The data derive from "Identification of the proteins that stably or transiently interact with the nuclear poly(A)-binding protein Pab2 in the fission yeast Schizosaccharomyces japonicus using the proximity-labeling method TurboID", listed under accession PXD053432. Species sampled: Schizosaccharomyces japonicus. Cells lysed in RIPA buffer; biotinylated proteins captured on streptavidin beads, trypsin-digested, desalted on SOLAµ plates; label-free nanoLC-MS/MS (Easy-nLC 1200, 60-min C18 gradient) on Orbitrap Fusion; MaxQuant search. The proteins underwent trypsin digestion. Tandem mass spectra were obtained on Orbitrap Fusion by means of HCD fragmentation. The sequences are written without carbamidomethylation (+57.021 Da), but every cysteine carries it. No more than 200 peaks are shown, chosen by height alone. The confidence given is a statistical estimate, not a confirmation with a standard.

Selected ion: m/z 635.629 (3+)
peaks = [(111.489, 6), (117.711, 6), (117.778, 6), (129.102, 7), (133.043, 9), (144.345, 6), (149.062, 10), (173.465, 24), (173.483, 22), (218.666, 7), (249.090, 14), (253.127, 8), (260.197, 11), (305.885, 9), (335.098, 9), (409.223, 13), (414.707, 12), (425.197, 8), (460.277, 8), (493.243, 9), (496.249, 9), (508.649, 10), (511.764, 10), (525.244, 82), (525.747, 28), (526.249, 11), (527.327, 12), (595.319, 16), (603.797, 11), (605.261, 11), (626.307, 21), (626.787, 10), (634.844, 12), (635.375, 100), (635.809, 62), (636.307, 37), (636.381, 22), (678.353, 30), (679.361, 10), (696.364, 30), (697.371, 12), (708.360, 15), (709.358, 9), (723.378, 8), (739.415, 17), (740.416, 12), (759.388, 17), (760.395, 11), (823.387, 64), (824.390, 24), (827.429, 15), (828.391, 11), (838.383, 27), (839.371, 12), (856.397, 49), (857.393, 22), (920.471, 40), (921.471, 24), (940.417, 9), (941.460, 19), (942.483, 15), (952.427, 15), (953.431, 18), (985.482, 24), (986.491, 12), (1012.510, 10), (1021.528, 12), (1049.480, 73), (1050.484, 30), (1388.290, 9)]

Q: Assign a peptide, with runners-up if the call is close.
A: TIGHSVTCPEDTM[+15.9949]AELK
Probability correct: 99%

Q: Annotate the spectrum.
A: y1-18 129.10 | C(cam) immonium 133.04 | TM[+15.9949] internal 249.09 | y2 260.20 | b4 409.22 | y4 460.28 | y9-64^2 493.24 | b5 496.25 | y9^2 525.24 | y9^2+i 525.75 | y9^2+2i 526.25 | b6 595.32 | y10^2 605.26 | b7-18 678.35 | b7-18+i 679.36 | b7 696.36 | b7+i 697.37 | y6 708.36 | y6+i 709.36 | y7-64 759.39 | y7-64+i 760.40 | y7 823.39 | y7+i 824.39 | b8-18 838.38 | b8 856.40 | b8+i 857.39 | y8 952.43 | y8+i 953.43 | y9-64 985.48 | y9-64+i 986.49 | y9 1049.48 | y9+i 1050.48

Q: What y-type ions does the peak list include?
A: y2, y4, y6, y7, y8, y9 and y10.

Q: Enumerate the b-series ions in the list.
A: b4, b5, b6, b7 and b8.